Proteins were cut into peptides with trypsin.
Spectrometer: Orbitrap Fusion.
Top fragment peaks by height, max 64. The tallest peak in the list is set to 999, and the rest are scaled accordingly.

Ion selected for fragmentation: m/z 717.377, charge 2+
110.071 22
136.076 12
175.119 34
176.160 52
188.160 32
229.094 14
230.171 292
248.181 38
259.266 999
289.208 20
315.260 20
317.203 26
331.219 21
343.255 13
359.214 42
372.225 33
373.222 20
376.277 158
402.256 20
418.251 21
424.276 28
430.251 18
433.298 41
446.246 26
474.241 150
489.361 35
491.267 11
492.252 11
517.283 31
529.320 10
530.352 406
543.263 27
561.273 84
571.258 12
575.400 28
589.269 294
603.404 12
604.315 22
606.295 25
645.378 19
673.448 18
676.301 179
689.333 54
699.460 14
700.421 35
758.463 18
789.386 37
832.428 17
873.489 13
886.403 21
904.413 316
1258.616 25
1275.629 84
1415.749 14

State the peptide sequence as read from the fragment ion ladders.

The uncharged mass of the precursor at m/z 717.377 (2+) is 1432.739 Da.

Start at 19.018 (water plus a proton) and follow the y series from the C-terminus:
y1 376.277: +357.259 = K(+229.16)
y2 433.298: +57.021 = G
y3 530.352: +97.054 = P
y4 645.378: +115.026 = D
y5 758.463: +113.085 = L/I
y6 873.489: +115.026 = D
Remainder from the last y ion to MH+: 560.26 = a gap, not read here

b series, reading in from the N-terminus, initial value a proton (1.007):
b1 317.203: +316.196 = S with the terminal +229.16
b2 446.246: +129.043 = E
b3 561.273: +115.027 = D
b4 676.301: +115.028 = D
b5 789.386: +113.085 = L/I
b6 904.413: +115.027 = D
Going from the last b ion to the whole peptide (MH+ minus water): 511.32 = a gap, not read here

We match the spectrum to [TMT6plex]-SEDDLDPGK[TMT6plex], calculated mass 1432.745 Da. Caveat: nothing in these steps tells L from I.

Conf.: 0.99
Peak assignments:
376.277 y_1
433.298 y_2
530.352 y_3
645.378 y_4
758.463 y_5
873.489 y_6
317.203 b_1
446.246 b_2
561.273 b_3
676.301 b_4
789.386 b_5
904.413 b_6
543.263 b_3-H2O
886.403 b_6-H2O
289.208 a_1
418.251 a_2
230.171 whole tag